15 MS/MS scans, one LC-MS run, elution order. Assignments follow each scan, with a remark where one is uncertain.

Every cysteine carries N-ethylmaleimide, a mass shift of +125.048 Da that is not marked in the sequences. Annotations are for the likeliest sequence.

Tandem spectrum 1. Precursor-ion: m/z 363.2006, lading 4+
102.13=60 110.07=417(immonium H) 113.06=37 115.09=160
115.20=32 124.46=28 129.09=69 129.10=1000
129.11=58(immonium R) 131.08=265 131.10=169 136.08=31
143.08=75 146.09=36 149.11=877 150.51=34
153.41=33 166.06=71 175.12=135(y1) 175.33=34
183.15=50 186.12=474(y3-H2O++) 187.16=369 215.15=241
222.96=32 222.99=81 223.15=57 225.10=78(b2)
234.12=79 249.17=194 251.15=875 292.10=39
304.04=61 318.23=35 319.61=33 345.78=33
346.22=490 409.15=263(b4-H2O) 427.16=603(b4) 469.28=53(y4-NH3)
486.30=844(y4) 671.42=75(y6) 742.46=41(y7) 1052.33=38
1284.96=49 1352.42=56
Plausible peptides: {"HSDSPLAAGKPLTR": "90%"}
Modifications: none
Bond coverage: 6 of 13
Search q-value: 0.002
Species: Escherichia coli

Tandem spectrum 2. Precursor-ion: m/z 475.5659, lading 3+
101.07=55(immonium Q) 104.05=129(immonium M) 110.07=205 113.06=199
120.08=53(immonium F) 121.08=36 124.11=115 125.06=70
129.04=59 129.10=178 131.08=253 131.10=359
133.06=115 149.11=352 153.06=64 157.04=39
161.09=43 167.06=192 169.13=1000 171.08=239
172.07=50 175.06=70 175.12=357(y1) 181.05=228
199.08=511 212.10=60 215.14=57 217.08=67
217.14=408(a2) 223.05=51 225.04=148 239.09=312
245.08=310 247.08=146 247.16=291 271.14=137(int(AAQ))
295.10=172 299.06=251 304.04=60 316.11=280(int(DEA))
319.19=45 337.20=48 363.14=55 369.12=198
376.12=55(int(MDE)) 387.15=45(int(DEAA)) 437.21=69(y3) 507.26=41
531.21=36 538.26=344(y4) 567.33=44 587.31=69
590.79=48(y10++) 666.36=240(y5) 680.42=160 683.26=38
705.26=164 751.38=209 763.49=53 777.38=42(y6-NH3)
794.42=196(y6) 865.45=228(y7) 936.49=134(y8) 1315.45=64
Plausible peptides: {"LMDEAAQKTFDR": "99%"}
Modifications: none
Bond coverage: 8 of 11
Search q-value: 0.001
Species: Escherichia coli

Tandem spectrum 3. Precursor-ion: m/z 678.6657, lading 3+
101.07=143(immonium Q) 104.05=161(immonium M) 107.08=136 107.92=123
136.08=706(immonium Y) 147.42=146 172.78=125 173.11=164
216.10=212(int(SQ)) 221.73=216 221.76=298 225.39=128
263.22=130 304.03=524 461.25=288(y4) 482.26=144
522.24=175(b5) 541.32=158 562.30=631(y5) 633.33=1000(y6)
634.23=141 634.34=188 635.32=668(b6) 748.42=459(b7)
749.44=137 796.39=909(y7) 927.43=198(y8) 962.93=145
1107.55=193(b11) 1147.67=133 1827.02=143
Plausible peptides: {"AANHQIIGSSQMYATAQSR": "90%"}
Modifications: none
Bond coverage: 8 of 18
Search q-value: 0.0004
Species: Escherichia coli

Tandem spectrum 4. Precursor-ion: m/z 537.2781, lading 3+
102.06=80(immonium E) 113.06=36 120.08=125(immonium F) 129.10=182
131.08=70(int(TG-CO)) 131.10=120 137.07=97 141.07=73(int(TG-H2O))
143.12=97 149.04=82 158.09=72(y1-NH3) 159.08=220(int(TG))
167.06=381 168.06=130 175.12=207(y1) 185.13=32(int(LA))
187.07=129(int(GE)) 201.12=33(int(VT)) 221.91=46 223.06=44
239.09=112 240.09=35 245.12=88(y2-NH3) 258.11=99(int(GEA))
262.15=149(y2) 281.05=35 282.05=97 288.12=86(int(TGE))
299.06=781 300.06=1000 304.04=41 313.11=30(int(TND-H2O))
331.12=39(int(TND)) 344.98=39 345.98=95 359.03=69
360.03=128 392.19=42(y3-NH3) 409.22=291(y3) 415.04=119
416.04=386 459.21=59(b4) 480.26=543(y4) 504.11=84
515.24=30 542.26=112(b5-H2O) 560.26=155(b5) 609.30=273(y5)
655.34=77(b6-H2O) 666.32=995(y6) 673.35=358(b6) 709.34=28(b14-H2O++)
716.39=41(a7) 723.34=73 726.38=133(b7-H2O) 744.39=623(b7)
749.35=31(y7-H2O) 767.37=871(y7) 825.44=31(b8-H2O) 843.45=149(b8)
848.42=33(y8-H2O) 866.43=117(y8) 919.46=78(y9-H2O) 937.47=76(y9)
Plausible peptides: {"KTNDTLAVTGEAFSR": "99%"}
Modifications: none
Bond coverage: 11 of 14
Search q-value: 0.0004
Species: Escherichia coli

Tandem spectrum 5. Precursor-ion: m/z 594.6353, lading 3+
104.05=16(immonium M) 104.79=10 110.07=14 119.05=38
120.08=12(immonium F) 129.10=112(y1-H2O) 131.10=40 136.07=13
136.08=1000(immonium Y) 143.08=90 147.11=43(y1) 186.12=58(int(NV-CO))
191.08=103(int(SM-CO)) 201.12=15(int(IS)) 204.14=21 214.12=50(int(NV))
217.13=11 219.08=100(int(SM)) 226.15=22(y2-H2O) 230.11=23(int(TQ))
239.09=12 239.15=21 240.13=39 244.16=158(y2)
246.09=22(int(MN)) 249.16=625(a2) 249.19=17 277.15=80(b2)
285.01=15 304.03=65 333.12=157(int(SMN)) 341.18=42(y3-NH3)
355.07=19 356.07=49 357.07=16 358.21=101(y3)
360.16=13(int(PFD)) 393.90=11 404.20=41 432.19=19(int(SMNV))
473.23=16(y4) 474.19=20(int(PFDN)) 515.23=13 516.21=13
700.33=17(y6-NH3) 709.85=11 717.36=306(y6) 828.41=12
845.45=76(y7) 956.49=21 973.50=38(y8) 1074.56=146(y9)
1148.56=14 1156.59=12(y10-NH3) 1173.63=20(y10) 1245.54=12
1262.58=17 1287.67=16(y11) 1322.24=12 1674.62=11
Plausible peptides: {"YISMNVTQKPFDNPK": "99%"}
Modifications: none
Bond coverage: 11 of 14
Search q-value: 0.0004
Species: Escherichia coli

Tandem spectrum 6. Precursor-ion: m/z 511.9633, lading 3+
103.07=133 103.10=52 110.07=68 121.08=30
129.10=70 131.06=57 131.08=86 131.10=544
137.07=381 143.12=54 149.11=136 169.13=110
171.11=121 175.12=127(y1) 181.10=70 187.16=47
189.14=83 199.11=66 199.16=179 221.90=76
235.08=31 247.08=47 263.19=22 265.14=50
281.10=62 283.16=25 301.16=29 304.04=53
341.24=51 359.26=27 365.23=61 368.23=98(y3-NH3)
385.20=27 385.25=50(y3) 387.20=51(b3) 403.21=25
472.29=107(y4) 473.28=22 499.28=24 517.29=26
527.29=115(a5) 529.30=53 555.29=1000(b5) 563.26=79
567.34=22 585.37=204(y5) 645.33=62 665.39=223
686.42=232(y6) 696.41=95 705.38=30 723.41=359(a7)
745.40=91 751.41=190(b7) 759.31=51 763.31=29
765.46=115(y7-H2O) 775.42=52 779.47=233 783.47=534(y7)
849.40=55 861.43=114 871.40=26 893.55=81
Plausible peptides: {"RETPAPVPTLSPLR": "99%"}
Modifications: none
Bond coverage: 8 of 13
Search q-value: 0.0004
Species: Escherichia coli

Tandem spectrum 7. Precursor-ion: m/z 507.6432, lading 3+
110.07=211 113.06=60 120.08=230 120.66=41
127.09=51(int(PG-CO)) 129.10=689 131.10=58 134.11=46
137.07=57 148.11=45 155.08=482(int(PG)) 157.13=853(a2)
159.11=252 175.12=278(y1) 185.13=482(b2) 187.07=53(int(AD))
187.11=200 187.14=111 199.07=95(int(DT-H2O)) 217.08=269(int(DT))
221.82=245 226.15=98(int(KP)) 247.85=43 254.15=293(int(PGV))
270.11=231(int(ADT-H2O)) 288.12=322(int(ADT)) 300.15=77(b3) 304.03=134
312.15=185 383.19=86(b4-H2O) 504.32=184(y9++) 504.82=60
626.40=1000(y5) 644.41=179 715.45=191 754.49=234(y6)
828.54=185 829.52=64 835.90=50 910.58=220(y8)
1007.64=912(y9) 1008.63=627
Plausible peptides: {"LADTLPGVKPQLIR": "99%"}
Modifications: none
Bond coverage: 7 of 13
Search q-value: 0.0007
Species: Escherichia coli

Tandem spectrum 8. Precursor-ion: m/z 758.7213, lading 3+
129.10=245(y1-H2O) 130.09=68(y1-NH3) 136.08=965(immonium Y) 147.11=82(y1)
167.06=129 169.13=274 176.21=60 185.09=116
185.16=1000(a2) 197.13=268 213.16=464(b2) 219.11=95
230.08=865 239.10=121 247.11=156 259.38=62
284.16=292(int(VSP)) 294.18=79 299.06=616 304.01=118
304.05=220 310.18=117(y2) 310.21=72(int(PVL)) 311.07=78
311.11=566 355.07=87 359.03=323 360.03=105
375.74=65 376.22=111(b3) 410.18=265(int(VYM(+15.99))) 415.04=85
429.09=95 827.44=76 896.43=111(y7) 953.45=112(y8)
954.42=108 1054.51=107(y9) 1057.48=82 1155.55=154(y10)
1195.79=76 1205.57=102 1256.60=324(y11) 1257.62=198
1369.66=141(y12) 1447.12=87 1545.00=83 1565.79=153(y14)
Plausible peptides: {"LVYM(+15.99)VSPVLTTTGHQTGYYK": "99%"}
Modifications: oxidation on M4
Bond coverage: 11 of 19
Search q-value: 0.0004
Species: Escherichia coli

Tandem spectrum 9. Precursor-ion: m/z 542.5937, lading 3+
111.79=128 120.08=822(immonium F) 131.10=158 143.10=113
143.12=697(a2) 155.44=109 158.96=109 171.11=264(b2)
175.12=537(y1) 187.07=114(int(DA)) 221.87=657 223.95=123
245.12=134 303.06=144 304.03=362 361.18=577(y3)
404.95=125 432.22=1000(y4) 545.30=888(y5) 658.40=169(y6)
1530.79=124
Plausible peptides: {"AVAFM(+15.99)MDDALLAGER": "45%", "AVAFMM(+15.99)DDALLAGER": "45%"}
Too few site-determining ions to place the modification firmly.
Species: Escherichia coli

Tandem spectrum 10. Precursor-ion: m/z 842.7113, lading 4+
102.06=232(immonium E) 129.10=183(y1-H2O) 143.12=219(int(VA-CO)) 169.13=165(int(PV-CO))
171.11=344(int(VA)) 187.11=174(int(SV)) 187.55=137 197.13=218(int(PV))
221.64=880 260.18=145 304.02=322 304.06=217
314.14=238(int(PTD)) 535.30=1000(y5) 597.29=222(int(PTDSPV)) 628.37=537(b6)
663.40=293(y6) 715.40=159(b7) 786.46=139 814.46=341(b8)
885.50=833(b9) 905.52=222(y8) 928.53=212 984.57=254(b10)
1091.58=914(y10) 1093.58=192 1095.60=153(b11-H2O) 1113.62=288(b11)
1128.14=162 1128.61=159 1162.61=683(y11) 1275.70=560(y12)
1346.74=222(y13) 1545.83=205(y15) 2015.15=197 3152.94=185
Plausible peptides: {"GKTDLISVAVEPTDSPVIAQALAGEEIKPGPHK": "90%"}
Modifications: none
Bond coverage: 14 of 32
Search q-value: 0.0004
Species: Escherichia coli

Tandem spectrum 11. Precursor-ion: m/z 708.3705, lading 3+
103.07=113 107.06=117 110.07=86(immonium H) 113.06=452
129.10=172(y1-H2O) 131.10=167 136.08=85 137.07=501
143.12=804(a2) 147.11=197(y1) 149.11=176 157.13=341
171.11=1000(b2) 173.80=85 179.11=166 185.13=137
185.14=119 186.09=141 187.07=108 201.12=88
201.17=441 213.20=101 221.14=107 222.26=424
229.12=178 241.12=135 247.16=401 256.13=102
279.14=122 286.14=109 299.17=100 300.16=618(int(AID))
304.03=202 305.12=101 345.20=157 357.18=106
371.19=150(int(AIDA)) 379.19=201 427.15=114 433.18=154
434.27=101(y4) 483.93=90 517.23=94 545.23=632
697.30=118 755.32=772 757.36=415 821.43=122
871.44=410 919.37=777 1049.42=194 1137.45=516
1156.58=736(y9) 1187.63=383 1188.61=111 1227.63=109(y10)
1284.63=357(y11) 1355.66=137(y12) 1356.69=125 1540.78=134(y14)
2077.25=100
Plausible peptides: {"VAIDAINAAGAPHCFLSVTK": "90%"}
Modifications: only the fixed ones
Bond coverage: 8 of 19
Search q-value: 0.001
Species: Escherichia coli

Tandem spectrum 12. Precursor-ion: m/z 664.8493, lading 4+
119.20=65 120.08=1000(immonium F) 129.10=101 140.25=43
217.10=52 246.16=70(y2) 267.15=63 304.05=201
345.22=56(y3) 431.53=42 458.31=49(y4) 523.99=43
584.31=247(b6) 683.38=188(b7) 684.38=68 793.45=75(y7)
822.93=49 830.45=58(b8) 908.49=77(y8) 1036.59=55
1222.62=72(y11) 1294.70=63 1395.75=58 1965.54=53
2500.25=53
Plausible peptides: {"KGNANVVFFDGITAGEKDFSTLVAR": "90%"}
Modifications: none
Bond coverage: 9 of 24
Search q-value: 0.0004

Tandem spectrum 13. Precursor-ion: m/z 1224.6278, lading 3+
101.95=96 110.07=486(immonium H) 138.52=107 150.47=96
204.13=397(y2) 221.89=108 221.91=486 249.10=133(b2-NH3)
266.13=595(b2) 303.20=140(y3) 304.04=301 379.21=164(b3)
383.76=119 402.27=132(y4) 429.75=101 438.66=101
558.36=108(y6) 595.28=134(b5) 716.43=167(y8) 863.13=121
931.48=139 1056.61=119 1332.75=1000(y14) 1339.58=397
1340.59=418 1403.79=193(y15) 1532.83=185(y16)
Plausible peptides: {"HQITDTTNGHYAPVTYIQVEAPTGTFIASGVVVGK": "90%"}
Modifications: none
Bond coverage: 11 of 34
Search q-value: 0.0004
Species: Staphylococcus aureus

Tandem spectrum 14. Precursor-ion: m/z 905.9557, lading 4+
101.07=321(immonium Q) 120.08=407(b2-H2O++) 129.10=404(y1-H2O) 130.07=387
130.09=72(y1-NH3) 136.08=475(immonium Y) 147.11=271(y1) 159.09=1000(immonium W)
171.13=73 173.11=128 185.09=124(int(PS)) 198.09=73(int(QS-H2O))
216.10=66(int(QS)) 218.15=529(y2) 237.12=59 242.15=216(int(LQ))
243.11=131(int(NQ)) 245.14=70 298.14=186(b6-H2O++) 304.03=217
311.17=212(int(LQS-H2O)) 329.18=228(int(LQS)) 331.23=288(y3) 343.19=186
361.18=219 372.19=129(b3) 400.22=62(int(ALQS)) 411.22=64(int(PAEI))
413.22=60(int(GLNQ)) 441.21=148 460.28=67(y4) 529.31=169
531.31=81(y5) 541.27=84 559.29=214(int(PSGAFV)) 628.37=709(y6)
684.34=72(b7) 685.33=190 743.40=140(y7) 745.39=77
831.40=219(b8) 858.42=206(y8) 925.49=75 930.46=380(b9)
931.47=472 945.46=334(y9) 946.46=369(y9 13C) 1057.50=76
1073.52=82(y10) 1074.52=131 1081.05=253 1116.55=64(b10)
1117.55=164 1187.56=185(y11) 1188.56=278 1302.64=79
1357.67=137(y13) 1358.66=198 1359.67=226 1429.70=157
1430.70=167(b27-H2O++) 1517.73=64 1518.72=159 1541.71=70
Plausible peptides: {"KQDPSGAFVWTTYAALQSLQAGLNQSDDPAEIAK": "99%"}
Modifications: none
Bond coverage: 17 of 33
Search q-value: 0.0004

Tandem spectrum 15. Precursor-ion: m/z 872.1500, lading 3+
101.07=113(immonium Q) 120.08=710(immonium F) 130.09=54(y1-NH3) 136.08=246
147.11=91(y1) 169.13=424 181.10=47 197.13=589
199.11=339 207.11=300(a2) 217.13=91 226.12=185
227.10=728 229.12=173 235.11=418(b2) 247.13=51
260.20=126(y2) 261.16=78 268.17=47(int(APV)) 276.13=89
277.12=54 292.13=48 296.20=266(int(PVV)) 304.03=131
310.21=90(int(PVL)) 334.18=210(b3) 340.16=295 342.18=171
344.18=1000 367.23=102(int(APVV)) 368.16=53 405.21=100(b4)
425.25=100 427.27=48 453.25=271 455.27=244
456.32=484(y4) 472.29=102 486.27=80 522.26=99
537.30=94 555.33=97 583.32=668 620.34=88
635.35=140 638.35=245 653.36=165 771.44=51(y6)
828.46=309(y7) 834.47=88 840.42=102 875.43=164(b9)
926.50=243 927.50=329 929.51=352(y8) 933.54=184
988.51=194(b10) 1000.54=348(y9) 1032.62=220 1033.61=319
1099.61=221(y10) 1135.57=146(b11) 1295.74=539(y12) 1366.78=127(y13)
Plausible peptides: {"SFVAQGVDAIFIAPVVATGWEPVLK": "99%"}
Modifications: none
Bond coverage: 16 of 24
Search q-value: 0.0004
Species: Escherichia coli

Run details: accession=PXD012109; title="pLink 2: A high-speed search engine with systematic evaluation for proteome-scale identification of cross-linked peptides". Sample: Escherichia coli. E. coli BL21 grown in unlabeled or 15N M9, cells mixed 1:1; periplasmic proteins released by osmotic shock with NEM, TCA precipitated, trypsin digested, fractionated; nano LC-MS/MS on Q Exactive HF. The peptides result from digestion with trypsin. Spectra were acquired by HCD fragmentation.